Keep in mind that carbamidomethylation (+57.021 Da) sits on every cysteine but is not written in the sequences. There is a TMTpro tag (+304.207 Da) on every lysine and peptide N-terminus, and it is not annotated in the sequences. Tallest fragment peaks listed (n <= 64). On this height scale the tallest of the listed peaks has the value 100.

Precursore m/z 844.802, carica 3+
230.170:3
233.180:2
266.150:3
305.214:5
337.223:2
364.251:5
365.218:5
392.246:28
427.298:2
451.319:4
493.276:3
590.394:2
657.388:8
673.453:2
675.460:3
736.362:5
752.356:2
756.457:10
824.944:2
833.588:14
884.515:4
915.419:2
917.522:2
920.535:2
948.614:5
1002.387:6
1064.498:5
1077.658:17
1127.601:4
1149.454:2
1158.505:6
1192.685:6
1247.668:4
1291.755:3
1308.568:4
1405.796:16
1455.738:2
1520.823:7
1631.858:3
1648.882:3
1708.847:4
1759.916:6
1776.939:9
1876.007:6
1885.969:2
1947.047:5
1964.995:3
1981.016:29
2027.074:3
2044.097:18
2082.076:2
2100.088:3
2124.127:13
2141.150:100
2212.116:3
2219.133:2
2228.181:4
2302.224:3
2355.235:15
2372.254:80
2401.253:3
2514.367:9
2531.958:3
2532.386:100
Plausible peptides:
#1 SPPAVQQDNVDEDLIRK: near certain
Modifications: only the fixed ones; Formula: C97[13C]14H184N26[15N]4O36; Calculated mass: 2531.3841 Da; Share of listed intensity explained: 66%; Cleavages seen: 14 of 16; Species: Rattus norvegicus
Identified fragments: internal PPA (266.150); tag ion (305.214); a1 (364.251); internal PPAV (365.218); b1 (392.246); y1 (451.319); internal PPAVQ (493.276); y2-17 (590.394); b4 (657.388); b5 (756.457); y11^2 (824.944); y4 (833.588); b6 (884.515); y5 (948.614); y6 (1077.658); b8 (1127.601); y7 (1192.685); y8 (1291.755); y9 (1405.796); b11 (1455.738); y10 (1520.823); y11-17 (1631.858); y11 (1648.882); y12-17 (1759.916); y12 (1776.939); y13 (1876.007); y14 (1947.047); y15-17 (2027.074); y15 (2044.097); b16 (2082.076); y16-17 (2124.127); y16 (2141.150); p (2532.386)

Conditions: The sample was obtained from Rattus norvegicus. Sample details: material: hippocampus; time: aged (70 weeks old at start); tmt mix: ethanol gavage and water gavage rats; fraction: 18. The digest was prepared with trypsin. Spectra were acquired on Q Exactive HF.